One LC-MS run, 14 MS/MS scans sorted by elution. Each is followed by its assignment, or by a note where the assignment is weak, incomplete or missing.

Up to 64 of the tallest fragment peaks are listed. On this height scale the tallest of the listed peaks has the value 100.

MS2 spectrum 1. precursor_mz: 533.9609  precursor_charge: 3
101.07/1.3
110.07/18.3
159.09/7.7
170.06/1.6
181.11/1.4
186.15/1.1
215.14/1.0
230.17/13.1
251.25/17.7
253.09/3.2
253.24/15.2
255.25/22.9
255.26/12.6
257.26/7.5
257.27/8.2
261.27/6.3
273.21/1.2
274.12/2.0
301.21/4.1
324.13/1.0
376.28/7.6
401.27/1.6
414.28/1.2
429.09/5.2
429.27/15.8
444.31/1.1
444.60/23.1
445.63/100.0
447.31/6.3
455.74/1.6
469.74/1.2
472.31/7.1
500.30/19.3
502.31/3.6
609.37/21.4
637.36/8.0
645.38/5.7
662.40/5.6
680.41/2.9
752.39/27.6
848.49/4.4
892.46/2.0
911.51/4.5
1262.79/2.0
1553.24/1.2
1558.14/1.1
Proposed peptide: [TMT6plex]-AQAHDWQSAK[TMT6plex] (confidence 99%)
Formula: C65[13C]8H112N18[15N]2O20
Calculated monoisotopic mass: 1598.8571 Da
Precursor error: +2.4 ppm
Residues the ladder does not order: Q7-S8
Matched peaks:
mz,ion
376.28,y1
447.31,y2
662.40,y4
848.49,y5
301.21,b1
429.27,b2
500.30,b3
637.36,b4
752.39,b5
469.74,b6++
645.38,y4-NH3
273.21,a1
401.27,a2
472.31,a3
609.37,a4
324.13,internal-AHD
101.07,immonium Q
110.07,immonium H
159.09,immonium W
230.17,whole tag

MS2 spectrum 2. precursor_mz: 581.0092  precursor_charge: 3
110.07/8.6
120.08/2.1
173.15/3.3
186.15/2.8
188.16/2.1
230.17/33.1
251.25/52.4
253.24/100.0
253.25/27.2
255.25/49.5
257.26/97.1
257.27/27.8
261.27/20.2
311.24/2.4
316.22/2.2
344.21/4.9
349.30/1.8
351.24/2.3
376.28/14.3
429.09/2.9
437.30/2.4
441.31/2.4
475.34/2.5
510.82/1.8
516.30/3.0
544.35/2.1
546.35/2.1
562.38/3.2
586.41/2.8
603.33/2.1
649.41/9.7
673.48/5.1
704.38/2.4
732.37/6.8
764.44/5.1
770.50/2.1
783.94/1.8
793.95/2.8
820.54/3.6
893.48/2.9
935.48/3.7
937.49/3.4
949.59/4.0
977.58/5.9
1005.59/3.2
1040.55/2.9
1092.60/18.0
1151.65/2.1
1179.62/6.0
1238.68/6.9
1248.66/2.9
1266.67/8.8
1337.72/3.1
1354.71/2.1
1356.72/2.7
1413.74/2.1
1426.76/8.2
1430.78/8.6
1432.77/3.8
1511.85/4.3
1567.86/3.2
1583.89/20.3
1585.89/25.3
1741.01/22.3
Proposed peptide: [TMT6plex]-NK[TMT6plex]FEDSSVK[TMT6plex] (confidence 90%)
Formula: C69[13C]12H132N15[15N]3O23
Calculated monoisotopic mass: 1740.0026 Da
Precursor error: +1.8 ppm
Residues the ladder does not order: none
Matched peaks:
mz,ion
376.28,y1
475.34,y2
562.38,y3
649.41,y4
764.44,y5
893.48,y6
1040.55,y7
344.21,b1
351.24,b2++
977.58,b4
1092.60,b5
1266.67,b7
1248.66,b7-H2O
316.22,a1
673.48,a2
820.54,a3
949.59,a4
1238.68,a7
1741.01,precursor
120.08,immonium F
230.17,whole tag

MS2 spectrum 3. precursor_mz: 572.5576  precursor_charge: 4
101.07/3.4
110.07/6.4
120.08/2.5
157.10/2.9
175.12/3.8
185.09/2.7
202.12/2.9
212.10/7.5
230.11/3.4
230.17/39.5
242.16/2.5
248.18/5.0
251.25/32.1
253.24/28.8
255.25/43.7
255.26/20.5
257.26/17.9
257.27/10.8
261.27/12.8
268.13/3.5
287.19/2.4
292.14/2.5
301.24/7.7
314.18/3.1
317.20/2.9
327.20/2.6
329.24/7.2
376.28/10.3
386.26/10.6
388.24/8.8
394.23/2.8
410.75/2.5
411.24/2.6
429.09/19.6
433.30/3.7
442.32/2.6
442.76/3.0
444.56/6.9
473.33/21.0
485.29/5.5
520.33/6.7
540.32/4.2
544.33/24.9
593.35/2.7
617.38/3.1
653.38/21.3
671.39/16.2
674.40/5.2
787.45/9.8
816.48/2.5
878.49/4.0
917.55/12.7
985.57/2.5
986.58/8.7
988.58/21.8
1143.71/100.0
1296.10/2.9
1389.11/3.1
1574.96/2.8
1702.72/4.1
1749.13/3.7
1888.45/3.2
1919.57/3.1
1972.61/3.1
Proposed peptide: [TMT6plex]-VGPP[Oxidation]GPAGNSGPP[Oxidation]GPP[Oxidation]GPSGK[TMT6plex] (confidence 35%)
Matched peaks:
mz,ion
376.28,y1
433.30,y2
520.33,y3
617.38,y4
674.40,y5
787.45,y6
394.23,y6++
442.76,y7++
329.24,b1
386.26,b2
653.38,b5
878.49,b8
301.24,a1
230.17,whole tag

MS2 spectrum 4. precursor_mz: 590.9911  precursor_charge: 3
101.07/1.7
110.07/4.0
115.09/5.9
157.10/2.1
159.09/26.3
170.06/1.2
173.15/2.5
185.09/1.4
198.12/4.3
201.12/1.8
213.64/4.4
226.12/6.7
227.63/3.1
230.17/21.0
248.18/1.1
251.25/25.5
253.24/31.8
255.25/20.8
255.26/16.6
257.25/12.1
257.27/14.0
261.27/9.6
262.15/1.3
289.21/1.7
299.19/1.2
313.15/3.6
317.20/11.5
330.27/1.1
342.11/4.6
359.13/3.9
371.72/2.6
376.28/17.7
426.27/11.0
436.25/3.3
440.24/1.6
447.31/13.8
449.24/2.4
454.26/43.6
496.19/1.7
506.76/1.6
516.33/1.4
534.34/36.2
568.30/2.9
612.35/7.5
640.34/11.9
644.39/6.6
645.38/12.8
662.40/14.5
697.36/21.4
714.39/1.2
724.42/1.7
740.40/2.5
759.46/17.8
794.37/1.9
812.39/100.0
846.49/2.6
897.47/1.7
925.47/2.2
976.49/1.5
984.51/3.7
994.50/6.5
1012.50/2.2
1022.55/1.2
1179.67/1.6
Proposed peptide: [TMT6plex]-SHWGDLSPQSAK[TMT6plex] (confidence 99%)
Formula: C73[13C]8H125N19[15N]2O23
Calculated monoisotopic mass: 1769.9466 Da
Precursor error: +2.7 ppm
Residues the ladder does not order: none
Matched peaks:
mz,ion
376.28,y1
447.31,y2
534.34,y3
662.40,y4
759.46,y5
846.49,y6
317.20,b1
454.26,b2
227.63,b2++
640.34,b3
697.36,b4
812.39,b5
925.47,b6
1012.50,b7
506.76,b7++
516.33,y3-H2O
644.39,y4-H2O
645.38,y4-NH3
371.72,y5-NH3++
436.25,b2-H2O
794.37,b5-H2O
994.50,b7-H2O
289.21,a1
426.27,a2
612.35,a3
897.47,a6
984.51,a7
157.10,internal-SP-CO
185.09,internal-SP
198.12,internal-PQ-CO
201.12,internal-LS
226.12,internal-PQ
313.15,internal-SPQ
359.13,internal-WGD
496.19,internal-HWGD
101.07,immonium Q
110.07,immonium H
159.09,immonium W
230.17,whole tag

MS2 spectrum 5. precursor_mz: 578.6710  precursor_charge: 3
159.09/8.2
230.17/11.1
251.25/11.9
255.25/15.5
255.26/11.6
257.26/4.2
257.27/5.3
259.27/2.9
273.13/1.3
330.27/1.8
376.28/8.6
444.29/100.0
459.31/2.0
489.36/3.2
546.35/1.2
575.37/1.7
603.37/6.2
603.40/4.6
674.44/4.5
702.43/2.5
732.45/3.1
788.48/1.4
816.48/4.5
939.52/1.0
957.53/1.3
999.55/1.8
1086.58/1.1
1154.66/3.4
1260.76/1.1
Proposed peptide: K[TMT6plex]TSGVNWENLK[TMT6plex] (confidence 90%); alternatively [TMT6plex]-KTSGVNWENLK[TMT6plex] (confidence 5%)
Formula: C72[13C]8H130N18[15N]2O22
Calculated monoisotopic mass: 1732.9878 Da
Precursor error: +2.0 ppm
Residues the ladder does not order: K1-T2
Matched peaks (top candidate):
mz,ion
376.28,y1
489.36,y2
603.40,y3
732.45,y4
459.31,b2
546.35,b3
603.37,b4
702.43,b5
816.48,b6
330.27,a1
575.37,a4
674.44,a5
788.48,a6
159.09,immonium W
230.17,whole tag

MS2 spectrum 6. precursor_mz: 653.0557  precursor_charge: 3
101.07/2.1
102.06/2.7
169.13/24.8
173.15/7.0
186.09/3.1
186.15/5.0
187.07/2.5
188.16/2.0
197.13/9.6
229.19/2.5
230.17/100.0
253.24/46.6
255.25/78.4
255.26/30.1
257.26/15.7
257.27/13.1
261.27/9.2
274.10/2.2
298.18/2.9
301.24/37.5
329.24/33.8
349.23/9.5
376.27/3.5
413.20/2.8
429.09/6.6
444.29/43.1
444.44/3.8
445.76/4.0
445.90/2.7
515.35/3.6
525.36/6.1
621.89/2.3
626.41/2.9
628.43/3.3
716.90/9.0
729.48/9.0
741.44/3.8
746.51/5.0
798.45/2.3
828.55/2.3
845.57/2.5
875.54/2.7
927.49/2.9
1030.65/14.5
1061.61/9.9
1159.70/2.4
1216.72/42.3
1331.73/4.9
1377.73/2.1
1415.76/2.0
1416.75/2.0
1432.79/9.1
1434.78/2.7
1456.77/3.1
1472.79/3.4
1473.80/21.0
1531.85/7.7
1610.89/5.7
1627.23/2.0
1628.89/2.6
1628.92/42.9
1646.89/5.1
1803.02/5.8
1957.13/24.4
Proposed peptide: [TMT6plex]-VPVTN[Deamidated]GEGQVTLK[TMT6plex]R (confidence 99%)
Formula: C80[13C]8H151N21[15N]2O26
Calculated monoisotopic mass: 1956.1410 Da
Precursor error: +2.2 ppm
Residues the ladder does not order: G8-Q9, T11-R14
Matched peaks:
mz,ion
746.51,y4
845.57,y5
1030.65,y7
1159.70,y8
1216.72,y9
1331.73,y10
1432.79,y11
716.90,y11++
1531.85,y12
1628.92,y13
329.24,b1
525.36,b3
626.41,b4
741.44,b5
798.45,b6
927.49,b7
515.35,y2-NH3
628.43,y3-NH3
729.48,y4-NH3
828.55,y5-NH3
1415.76,y11-NH3
1610.89,y13-H2O
301.24,a1
1957.13,precursor
274.10,internal-TN[Deamidated]G
298.18,internal-PVT
413.20,internal-PVTN[Deamidated]
101.07,immonium Q
102.06,immonium E
230.17,whole tag
1416.75,y11-NH3 iso1

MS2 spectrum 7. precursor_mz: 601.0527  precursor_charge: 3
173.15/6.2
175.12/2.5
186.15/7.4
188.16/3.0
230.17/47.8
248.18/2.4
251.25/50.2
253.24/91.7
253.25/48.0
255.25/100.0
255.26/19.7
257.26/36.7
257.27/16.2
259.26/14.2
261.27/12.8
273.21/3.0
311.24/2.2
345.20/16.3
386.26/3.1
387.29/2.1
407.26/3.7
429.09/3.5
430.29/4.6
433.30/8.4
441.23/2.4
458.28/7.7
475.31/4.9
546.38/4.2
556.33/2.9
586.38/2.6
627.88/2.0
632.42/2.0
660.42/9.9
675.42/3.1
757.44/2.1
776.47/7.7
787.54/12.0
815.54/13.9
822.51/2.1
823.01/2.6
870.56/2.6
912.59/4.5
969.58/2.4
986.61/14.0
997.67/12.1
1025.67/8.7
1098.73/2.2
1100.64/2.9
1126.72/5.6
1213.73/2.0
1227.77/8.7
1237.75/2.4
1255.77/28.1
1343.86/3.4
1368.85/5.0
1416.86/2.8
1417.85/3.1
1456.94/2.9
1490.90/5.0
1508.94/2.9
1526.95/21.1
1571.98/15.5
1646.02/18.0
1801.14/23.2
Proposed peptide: unknown

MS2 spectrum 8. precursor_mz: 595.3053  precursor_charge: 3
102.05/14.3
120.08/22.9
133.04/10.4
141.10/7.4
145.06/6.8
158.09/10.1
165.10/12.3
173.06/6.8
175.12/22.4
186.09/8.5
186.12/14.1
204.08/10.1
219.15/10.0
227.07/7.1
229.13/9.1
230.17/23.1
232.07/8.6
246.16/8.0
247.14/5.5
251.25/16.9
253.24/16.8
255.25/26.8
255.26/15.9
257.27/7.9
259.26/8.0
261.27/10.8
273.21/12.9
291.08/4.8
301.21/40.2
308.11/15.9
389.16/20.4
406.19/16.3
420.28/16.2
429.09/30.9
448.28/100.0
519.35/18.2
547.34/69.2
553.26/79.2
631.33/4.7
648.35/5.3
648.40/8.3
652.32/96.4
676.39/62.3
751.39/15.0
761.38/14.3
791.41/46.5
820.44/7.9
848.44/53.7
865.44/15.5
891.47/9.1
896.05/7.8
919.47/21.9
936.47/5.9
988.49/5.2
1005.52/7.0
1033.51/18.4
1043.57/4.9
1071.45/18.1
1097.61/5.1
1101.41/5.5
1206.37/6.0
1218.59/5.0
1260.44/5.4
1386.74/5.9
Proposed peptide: [TMT6plex]-AFVEN[Deamidated]GANVVFC[Carbamidomethyl]AR (confidence 99%)
Formula: C76[13C]4H123N20[15N]O23S
Calculated monoisotopic mass: 1782.8926 Da
Precursor error: +0.8 ppm
Residues the ladder does not order: none
Matched peaks:
mz,ion
175.12,y1
246.16,y2
406.19,y3
553.26,y4
652.32,y5
751.39,y6
865.44,y7
936.47,y8
301.21,b1
448.28,b2
547.34,b3
676.39,b4
791.41,b5
848.44,b6
919.47,b7
1033.51,b8
158.09,y1-NH3
229.13,y2-NH3
389.16,y3-NH3
273.21,a1
420.28,a2
519.35,a3
820.44,a6
891.47,a7
1005.52,a8
145.06,internal-N[Deamidated]G-CO
173.06,internal-N[Deamidated]G
186.09,internal-AN
204.08,internal-C[Carbamidomethyl]A-CO
219.15,internal-FV-CO
232.07,internal-C[Carbamidomethyl]A
247.14,internal-FV
308.11,internal-FC[Carbamidomethyl]
102.05,immonium E
120.08,immonium F
133.04,immonium C(cam)
230.17,whole tag

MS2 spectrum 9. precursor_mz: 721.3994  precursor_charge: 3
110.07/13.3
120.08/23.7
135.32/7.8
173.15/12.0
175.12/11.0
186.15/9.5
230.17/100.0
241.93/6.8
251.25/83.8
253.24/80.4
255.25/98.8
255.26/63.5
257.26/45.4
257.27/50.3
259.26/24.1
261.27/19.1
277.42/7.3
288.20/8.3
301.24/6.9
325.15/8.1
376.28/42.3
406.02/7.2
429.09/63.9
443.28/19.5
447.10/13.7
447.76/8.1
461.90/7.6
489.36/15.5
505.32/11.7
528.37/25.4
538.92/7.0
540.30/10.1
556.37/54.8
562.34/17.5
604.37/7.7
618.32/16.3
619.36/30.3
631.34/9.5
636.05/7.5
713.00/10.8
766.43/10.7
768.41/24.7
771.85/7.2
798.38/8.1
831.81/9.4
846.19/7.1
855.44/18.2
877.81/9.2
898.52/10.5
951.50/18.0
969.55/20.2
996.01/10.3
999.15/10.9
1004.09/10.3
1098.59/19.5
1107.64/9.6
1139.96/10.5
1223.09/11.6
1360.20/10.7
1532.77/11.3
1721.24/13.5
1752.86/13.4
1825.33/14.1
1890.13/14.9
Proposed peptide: [TMT6plex]-VNIPTSGAEIGGAFGGEK[TMT6plex] (confidence 99%)
Formula: C90[13C]8H158N22[15N]2O30
Calculated monoisotopic mass: 2161.1785 Da
Precursor error: -1.0 ppm
Residues the ladder does not order: V1-N2, P4-G7, G11-A13
Matched peaks:
mz,ion
376.28,y1
505.32,y2
562.34,y3
619.36,y4
766.43,y5
951.50,y8
443.28,b2
556.37,b3
898.52,b7
969.55,b8
1098.59,b9
301.24,a1
528.37,a3
120.08,immonium F
230.17,whole tag

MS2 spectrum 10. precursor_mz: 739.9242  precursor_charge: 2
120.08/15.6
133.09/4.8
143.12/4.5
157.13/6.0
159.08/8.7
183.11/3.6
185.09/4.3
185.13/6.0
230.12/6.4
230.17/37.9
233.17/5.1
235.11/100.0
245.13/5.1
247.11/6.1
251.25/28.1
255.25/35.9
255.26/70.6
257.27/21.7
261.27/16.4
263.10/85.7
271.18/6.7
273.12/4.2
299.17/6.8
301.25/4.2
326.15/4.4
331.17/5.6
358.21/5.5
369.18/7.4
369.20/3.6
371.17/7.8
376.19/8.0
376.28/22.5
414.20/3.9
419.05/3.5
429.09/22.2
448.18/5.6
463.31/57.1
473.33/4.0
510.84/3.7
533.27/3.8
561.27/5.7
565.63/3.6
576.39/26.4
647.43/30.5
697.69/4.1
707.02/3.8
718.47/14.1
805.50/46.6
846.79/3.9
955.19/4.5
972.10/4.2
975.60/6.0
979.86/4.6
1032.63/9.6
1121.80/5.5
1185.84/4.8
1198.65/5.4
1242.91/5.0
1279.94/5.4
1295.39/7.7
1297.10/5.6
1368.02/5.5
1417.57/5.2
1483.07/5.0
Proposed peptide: DFLAGGISAAISK[TMT6plex] (confidence 99%)
Formula: C64[13C]4H112N15[15N]O20
Calculated monoisotopic mass: 1477.8343 Da
Precursor error: -0.3 ppm
Residues the ladder does not order: D1-F2
Matched peaks:
mz,ion
376.28,y1
463.31,y2
576.39,y3
647.43,y4
718.47,y5
805.50,y6
975.60,y8
1032.63,y9
263.10,b2
376.19,b3
561.27,b6
235.11,a2
533.27,a6
157.13,internal-LA-CO
159.08,internal-SA
185.13,internal-LA
230.12,internal-SAA
299.17,internal-LAGG
120.08,immonium F
230.17,whole tag

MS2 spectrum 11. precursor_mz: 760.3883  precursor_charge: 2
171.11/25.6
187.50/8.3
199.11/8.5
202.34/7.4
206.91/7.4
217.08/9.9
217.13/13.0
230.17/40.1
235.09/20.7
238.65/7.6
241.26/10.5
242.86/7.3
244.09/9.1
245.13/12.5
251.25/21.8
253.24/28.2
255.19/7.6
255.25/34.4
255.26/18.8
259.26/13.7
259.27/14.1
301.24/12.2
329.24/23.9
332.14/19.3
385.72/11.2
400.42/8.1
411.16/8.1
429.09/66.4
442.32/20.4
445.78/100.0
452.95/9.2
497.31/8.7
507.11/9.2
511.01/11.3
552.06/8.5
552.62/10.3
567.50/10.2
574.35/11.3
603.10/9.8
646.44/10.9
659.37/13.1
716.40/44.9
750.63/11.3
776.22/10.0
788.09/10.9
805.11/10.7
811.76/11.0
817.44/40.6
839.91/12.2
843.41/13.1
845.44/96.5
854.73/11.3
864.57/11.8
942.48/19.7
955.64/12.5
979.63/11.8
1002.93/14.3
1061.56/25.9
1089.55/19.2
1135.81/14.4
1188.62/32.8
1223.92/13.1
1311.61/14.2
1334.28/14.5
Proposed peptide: [TMT6plex]-VLC[Carbamidomethyl]GGEPFVPTD (confidence 99%)
Formula: C65[13C]4H107N14[15N]O21S
Calculated monoisotopic mass: 1518.7591 Da
Precursor error: +1.9 ppm
Residues the ladder does not order: C3-G4, F8-V9, T11-D12
Matched peaks:
mz,ion
235.09,y2
332.14,y3
329.24,b1
442.32,b2
659.37,b4
716.40,b5
845.44,b6
942.48,b7
1188.62,b9
217.08,y2-H2O
301.24,a1
574.35,a3
817.44,a6
244.09,internal-GGE
230.17,whole tag

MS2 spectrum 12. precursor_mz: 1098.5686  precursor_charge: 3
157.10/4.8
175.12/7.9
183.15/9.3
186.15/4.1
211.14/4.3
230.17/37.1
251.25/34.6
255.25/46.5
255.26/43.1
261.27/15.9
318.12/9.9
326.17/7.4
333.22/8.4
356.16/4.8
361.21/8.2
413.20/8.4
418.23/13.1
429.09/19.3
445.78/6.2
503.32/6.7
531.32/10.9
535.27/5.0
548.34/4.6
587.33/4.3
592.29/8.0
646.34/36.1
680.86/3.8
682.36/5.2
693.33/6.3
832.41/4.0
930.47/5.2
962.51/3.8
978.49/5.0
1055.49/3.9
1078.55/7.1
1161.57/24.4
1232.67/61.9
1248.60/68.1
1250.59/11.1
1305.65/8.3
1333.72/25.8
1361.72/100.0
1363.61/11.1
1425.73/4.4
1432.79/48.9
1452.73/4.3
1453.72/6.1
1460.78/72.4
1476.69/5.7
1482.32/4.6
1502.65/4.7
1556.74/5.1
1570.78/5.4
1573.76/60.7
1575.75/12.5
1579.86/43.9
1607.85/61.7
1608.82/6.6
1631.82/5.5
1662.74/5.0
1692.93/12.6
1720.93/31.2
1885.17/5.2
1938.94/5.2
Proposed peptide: [TMT6plex]-MGLN[Deamidated]NK[TMT6plex]DEVFLPLDSPSGNITGTVC[Carbamidomethyl]R (confidence 98%)
Formula: C136[13C]8H235N35[15N]2O46S2
Calculated monoisotopic mass: 3292.6837 Da
Precursor error: +0.1 ppm
Residues the ladder does not order: N5-D7, P12-D14, P16-I20, T23-C25
Matched peaks:
mz,ion
175.12,y1
535.27,y4
592.29,y5
693.33,y6
1161.57,y11
1248.60,y12
1573.76,y15
361.21,b1
418.23,b2
531.32,b3
646.34,b4
1232.67,b7
1361.72,b8
1460.78,b9
1607.85,b10
1720.93,b11
318.12,y2-NH3
1556.74,y15-NH3
333.22,a1
503.32,a3
1333.72,a8
1432.79,a9
1579.86,a10
1692.93,a11
183.15,internal-LP-CO
211.14,internal-LP
326.17,internal-PLD
356.16,internal-PSGN
413.20,internal-PLDS
587.33,internal-N[Deamidated]NK[TMT6plex]
230.17,whole tag

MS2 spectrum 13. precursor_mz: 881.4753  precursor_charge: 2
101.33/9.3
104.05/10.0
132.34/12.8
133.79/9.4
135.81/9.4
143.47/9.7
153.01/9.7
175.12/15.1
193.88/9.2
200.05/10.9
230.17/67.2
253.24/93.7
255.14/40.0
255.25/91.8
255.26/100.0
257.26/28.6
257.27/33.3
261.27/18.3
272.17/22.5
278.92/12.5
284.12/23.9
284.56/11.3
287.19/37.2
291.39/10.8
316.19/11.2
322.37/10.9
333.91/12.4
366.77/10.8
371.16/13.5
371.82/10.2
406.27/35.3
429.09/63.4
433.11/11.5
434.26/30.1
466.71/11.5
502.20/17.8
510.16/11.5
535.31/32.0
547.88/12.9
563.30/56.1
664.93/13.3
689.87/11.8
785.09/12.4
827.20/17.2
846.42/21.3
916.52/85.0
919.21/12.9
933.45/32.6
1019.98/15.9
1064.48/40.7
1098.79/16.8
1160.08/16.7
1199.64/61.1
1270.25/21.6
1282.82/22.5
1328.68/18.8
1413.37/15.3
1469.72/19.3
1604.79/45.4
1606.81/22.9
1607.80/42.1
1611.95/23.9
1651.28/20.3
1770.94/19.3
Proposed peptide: [TMT6plex]-GFEPADSMLLLSPR (confidence 99%)
Formula: C76[13C]4H129N18[15N]O23S
Calculated monoisotopic mass: 1760.9334 Da
Precursor error: +1.5 ppm
Residues the ladder does not order: P4-D6, L9-S12
Matched peaks:
mz,ion
175.12,y1
272.17,y2
916.52,y8
1199.64,y11
1328.68,y12
287.19,b1
434.26,b2
563.30,b3
846.42,b6
933.45,b7
1064.48,b8
255.14,y2-NH3
406.27,a2
535.31,a3
284.12,internal-PAD
371.16,internal-PADS
502.20,internal-PADSM
104.05,immonium M
230.17,whole tag

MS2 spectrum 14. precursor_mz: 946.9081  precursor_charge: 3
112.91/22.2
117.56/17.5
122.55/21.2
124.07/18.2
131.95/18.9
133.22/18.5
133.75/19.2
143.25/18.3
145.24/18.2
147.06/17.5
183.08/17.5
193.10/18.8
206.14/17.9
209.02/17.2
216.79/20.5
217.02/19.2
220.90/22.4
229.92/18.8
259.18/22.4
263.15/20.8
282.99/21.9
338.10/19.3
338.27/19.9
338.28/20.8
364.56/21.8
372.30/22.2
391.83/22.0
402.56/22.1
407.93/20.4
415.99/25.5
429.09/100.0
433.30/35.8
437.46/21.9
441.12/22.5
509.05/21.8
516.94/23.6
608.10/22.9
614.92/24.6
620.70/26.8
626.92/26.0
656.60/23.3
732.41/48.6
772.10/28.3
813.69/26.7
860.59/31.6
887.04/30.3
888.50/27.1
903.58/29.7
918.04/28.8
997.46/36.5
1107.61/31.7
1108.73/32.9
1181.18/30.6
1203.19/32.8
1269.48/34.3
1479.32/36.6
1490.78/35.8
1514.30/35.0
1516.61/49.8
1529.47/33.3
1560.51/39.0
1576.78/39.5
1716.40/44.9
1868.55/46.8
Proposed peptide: unidentified

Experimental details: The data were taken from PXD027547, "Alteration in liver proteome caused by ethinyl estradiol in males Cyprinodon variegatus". Sample source (organism): Cyprinodon variegatus. The sample: run type: fraction series; material: liver; sex: male; TMT mix: 5 ethinyl estradiol 100 ng/L pools and 5 solvent control (DMSO) pools; time: 7 days exposure. Protease: trypsin. Instrument used: LTQ Orbitrap Elite.